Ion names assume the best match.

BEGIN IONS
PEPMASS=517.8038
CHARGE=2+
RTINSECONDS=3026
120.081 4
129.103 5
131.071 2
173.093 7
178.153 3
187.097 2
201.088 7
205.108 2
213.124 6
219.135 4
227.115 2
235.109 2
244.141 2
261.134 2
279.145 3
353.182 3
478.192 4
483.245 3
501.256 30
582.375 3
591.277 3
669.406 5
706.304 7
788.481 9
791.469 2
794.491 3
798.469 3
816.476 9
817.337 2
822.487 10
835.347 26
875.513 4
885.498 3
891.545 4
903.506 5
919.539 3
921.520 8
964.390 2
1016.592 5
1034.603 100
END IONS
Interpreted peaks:
  1034.603 prec
  788.481 a7
  816.476 b7
  903.506 b8
  669.406 b6
  875.513 a8
  120.081 F immonium
  219.135 y2
  582.375 b5
  885.498 b8-H2O
  798.469 b7-H2O
  791.469 y7
  244.141 b2
  227.115 b2-NH3
Peptide: SRPKLSFSL 90%
Modified residues: none
Monoisotopic mass: 1033.5920 Da
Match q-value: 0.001
Source protein: Arginine and glutamate-rich protein 1 (ARGLU1, Q9NWB6)
Location: 261-269

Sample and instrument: The analysed material came from Homo sapiens. Experimental condition: strain: HCT116; material: colon cancer cells. Data were acquired on peptides that had not been treated with a protease. MS instrument: Orbitrap Fusion Lumos.